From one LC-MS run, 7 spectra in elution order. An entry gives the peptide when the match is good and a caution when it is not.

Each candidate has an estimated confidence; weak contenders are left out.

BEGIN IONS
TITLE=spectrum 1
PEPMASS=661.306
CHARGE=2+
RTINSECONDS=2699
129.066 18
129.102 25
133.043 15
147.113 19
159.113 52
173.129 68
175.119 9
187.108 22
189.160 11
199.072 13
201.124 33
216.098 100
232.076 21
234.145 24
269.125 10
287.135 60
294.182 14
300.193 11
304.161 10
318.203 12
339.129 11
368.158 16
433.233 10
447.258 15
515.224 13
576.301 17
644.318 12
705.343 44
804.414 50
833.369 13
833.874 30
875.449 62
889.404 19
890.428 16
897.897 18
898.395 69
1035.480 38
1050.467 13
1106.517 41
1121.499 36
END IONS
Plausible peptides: no reliable match

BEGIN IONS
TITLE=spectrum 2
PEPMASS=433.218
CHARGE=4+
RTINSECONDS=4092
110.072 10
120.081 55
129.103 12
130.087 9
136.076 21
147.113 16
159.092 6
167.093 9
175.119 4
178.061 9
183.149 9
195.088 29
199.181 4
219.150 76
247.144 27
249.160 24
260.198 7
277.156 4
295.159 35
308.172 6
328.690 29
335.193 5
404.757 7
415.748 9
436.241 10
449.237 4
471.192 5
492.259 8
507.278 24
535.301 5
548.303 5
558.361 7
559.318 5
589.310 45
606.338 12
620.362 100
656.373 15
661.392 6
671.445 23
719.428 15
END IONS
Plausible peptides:
* HN(deam)NSQSTWIIVHHR, probability 25%
* KLNENSFRM(ox)SASTTK, probability 10%
* HNN(deam)SQSTWIIVHHR, probability 10%
Labelled peaks for the first candidate:
* 175.119 = y1
* 449.237 = y3
* 548.303 = y4
* 661.392 = y5
* 110.072 = immonium H
* 159.092 = immonium W

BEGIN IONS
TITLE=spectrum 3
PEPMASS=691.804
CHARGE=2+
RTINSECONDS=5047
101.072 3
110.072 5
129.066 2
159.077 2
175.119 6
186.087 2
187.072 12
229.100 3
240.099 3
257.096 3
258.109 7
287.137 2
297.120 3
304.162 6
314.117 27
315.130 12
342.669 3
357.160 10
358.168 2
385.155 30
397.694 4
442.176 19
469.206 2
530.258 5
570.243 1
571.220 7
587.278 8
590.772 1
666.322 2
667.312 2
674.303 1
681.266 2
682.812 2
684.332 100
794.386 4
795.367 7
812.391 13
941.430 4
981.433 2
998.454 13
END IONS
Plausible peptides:
* C(pyrocam)LGAGEQPGPEER, probability 75%
Labelled peaks:
* 175.119 = y1
* 304.162 = y2
* 530.258 = y4
* 587.278 = y5
* 684.332 = y6
* 342.669 = y6++
* 812.391 = y7
* 941.430 = y8
* 998.454 = y9
* 257.096 = b2
* 314.117 = b3
* 385.155 = b4
* 442.176 = b5
* 571.220 = b6
* 287.137 = y2-NH3
* 666.322 = y6-H2O
* 667.312 = y6-NH3
* 794.386 = y7-H2O
* 795.367 = y7-NH3
* 397.694 = y7-H2O++
* 981.433 = y9-NH3
* 681.266 = b7-H2O
* 229.100 = a2
* 357.160 = a4
* 129.066 = GA internal
* 159.077 = GE-CO internal
* 186.087 = GAG internal
* 187.072 = GE internal
* 240.099 = EQ-H2O internal
* 258.109 = EQ internal
* 297.120 = GEQ-H2O internal
* 315.130 = GEQ internal
* 101.072 = immonium Q

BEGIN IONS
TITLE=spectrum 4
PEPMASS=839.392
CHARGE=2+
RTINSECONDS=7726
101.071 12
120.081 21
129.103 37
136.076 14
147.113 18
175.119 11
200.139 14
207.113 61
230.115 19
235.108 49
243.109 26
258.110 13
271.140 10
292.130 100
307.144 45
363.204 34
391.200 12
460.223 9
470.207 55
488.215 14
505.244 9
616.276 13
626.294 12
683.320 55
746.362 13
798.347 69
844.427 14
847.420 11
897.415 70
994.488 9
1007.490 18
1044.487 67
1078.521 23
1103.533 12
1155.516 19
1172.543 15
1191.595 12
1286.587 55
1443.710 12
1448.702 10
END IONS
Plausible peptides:
* SFGVNQFVDGGVYC(cam)K as its M+1 isotope, probability 99%
Molecular formula: C75H109N19O23S
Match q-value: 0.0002
Source protein: 1,4-alpha-glucan branching enzyme (GBE1, A0A8V0XZG0)
Protein positions: 61-75
Organism: Gallus gallus
Labelled peaks:
* 147.113 = y1
* 307.144 = y2
* 470.207 = y3
* 626.294 = y5
* 683.320 = y6
* 798.347 = y7
* 897.415 = y8
* 1044.487 = y9
* 1172.543 = y10
* 1286.587 = y11
* 235.108 = b2
* 292.130 = b3
* 391.200 = b4
* 505.244 = b5
* 129.103 = y1-H2O
* 1155.516 = y10-NH3
* 488.215 = b5-NH3
* 616.276 = b6-NH3
* 207.113 = a2
* 363.204 = a4
* 243.109 = NQ internal
* 271.140 = GVN internal
* 101.071 = immonium Q
* 120.081 = immonium F
* 136.076 = immonium Y

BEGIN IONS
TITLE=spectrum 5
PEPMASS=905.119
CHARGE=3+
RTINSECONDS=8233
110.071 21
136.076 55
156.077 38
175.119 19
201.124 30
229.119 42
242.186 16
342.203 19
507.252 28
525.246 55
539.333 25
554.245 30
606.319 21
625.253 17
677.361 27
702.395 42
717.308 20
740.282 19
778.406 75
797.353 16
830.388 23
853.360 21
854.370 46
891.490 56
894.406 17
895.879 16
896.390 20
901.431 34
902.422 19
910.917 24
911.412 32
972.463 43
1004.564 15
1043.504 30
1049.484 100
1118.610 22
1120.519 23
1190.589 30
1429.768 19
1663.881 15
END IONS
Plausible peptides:
* LDLSHC(cam)N(deam)HLTDQSANLLTAVGSSTR as its M+2 isotope, probability 70%
* LDLSHC(cam)NHLTDQ(deam)SANLLTAVGSSTR as its M+2 isotope, probability 20%
Source protein: [histone H3]-dimethyl-L-lysine(36) demethylase (KDM2A, A0A1D5NW01)
Protein positions: 1179-1203
Organism: Gallus gallus
Labelled peaks for the first candidate:
* 175.119 = y1
* 507.252 = y5
* 606.319 = y6
* 677.361 = y7
* 778.406 = y8
* 891.490 = y9
* 1004.564 = y10
* 1118.610 = y11
* 229.119 = b2
* 342.203 = b3
* 797.353 = b14++
* 854.370 = b15++
* 910.917 = b16++
* 201.124 = a2
* 110.071 = immonium H
* 911.412 = b16++ iso1

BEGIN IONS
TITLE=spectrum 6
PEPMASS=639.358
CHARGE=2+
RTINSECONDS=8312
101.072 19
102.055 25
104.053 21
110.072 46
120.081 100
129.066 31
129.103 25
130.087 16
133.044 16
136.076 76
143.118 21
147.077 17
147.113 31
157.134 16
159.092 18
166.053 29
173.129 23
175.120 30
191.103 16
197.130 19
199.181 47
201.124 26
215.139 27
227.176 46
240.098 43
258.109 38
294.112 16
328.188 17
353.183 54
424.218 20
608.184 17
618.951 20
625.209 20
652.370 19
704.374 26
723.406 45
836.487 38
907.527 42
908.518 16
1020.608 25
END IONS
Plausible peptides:
* EQLALATW(kyn)TIK, probability 85%
Molecular formula: C58H96N14O18
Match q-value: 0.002
Source protein: Transferrin receptor protein 1 (TFRC, Q90997)
Protein positions: 749-759
Organism: Gallus gallus
Labelled peaks:
* 147.113 = y1
* 652.370 = y5
* 723.406 = y6
* 836.487 = y7
* 907.527 = y8
* 1020.608 = y9
* 258.109 = b2
* 129.103 = y1-H2O
* 130.087 = y1-NH3
* 240.098 = b2-H2O
* 353.183 = b3-H2O
* 424.218 = b4-H2O
* 102.055 = a1
* 101.072 = immonium Q
* 159.092 = immonium W

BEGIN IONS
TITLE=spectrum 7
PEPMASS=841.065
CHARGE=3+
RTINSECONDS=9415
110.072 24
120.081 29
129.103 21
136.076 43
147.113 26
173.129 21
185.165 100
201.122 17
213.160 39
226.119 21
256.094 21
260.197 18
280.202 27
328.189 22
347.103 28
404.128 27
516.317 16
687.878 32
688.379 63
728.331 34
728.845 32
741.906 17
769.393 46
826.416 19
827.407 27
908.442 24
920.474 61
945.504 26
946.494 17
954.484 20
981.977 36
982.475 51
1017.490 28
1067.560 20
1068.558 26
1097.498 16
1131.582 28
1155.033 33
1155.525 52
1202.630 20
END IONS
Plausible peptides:
* VLDC(cam)AFYDPTHAWSGGLDQQLK, probability 99%
Molecular formula: C113H165N29O35S
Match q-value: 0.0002
Labelled peaks:
* 147.113 = y1
* 260.197 = y2
* 516.317 = y4
* 945.504 = y9
* 1131.582 = y10
* 1202.630 = y11
* 769.393 = y14++
* 908.442 = y16++
* 981.977 = y17++
* 1017.490 = y18++
* 1097.498 = y19++
* 1155.033 = y20++
* 213.160 = b2
* 328.189 = b3
* 129.103 = y1-H2O
* 185.165 = a2
* 347.103 = DC(cam)A internal
* 110.072 = immonium H
* 120.081 = immonium F
* 136.076 = immonium Y
* 982.475 = y17++ iso1
* 1155.525 = y20++ iso1

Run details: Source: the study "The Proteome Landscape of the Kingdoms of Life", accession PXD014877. Protein cleavage by trypsin. Mass spectrometer: Q Exactive. Fragmentation method: HCD.